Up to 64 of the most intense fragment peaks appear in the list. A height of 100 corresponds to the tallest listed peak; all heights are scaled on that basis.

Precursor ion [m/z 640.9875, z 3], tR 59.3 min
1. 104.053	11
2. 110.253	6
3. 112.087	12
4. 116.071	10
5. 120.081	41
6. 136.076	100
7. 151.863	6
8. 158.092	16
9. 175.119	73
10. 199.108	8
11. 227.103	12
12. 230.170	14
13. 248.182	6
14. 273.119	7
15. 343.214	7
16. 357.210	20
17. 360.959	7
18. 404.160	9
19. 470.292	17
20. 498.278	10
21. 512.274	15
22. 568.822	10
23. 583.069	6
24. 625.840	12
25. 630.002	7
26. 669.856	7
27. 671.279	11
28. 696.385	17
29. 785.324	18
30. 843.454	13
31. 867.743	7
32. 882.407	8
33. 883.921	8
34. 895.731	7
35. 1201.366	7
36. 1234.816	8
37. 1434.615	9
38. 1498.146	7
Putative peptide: [TMT6plex]-TRPEFYLNSYMDR, probability 99%
Modified residues: a TMT 6/10/11-plex tag on the N-terminus
Elemental formula: C83[13C]4H130N21[15N]O25S
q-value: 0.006
Observed mass: 1919.941 Da
Residues whose order the peaks leave open: T1-E4, F5-Y6, S9-D12
Peak annotations: 104.05 (imm(M)), 112.09 (imm(R-NH3)), 120.08 (imm(F)), 136.08 (imm(Y)), 158.09 (y1-NH3+), 175.12 (y1+), 199.11 (internal PE-CO), 227.10 (internal PE), 230.17 (intact tag), 273.12 (y2-NH3+), 357.21 (b4++), 404.16 (y3-NH3+), 470.29 (b2-NH3+), 512.27 (b6++), 568.82 (b7++), 625.84 (b8++), 671.28 (y5+), 696.39 (b4-NH3+), 785.32 (y6+), 843.45 (b5-NH3+)

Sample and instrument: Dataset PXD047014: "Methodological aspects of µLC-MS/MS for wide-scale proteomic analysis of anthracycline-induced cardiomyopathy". Sample: Oryctolagus cuniculus. Conditions of this sample: strain: New Zealand White; material: left ventricular myocardium; tmt channels: daunorubicin-treated and saline control, 3 animals each. Protease for the digest: trypsin. Instrument: Q Exactive; fragmentation: HCD.